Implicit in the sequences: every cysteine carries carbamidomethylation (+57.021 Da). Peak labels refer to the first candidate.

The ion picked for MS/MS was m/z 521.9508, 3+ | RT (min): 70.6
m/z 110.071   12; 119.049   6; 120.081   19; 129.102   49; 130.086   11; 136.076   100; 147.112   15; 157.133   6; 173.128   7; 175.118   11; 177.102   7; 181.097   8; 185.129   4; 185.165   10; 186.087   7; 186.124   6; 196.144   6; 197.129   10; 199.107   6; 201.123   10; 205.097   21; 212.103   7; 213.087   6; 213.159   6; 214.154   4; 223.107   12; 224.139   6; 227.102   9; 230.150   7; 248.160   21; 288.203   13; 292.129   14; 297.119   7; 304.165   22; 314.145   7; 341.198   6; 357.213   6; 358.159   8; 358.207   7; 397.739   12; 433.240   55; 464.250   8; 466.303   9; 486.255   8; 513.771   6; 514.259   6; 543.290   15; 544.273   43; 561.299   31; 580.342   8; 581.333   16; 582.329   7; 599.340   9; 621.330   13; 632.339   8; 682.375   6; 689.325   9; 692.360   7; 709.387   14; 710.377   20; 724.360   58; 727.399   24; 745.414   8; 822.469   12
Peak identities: 147.112 [y1 +K] | 248.160 [y2 +T] | 433.240 [y4 +GQ] | 561.299 [y5 +Q] | 724.360 [y6 +Y] | 727.399 [b6] | 129.102 [y1-H2O] | 130.086 [y1-NH3] | 230.150 [y2-H2O] | 358.207 [y3-H2O] | 543.290 [y5-H2O] | 544.273 [y5-NH3] | 224.139 [b2-H2O] | 466.303 [b4-NH3] | 580.342 [b5-H2O] | 581.333 [b5-NH3] | 709.387 [b6-H2O] | 710.377 [b6-NH3] | 822.469 [b7-H2O] | 214.154 [a2] | 186.087 [int(QG)] | 292.129 [int(YQ)] | 314.145 [int(QGQ)] | 357.213 [int(KLD)] | 358.159 [int(LDE)] | 486.255 [int(KLDE)] | 136.076 [Y immonium]
Potential peptides:
* QLKLDEIYQGQTK [99%]
Calculated mass: 1562.8304 Da; Precursor mass error: +0.1 ppm; Explained intensity: 63%; Backbone bonds with an ion: 6 of 12; Source protein: RP-L5e (MEDL_49987, A0A8S3U208); Species: Mytilus edulis; Neutral mass: 1562.831 Da; Residues whose order the peaks leave open: Q1-E6, G10-Q11

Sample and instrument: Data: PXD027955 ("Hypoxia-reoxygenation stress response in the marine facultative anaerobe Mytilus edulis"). The biological material was derived from Mytilus edulis. Proteins were digested with trypsin. Acquired on Q Exactive.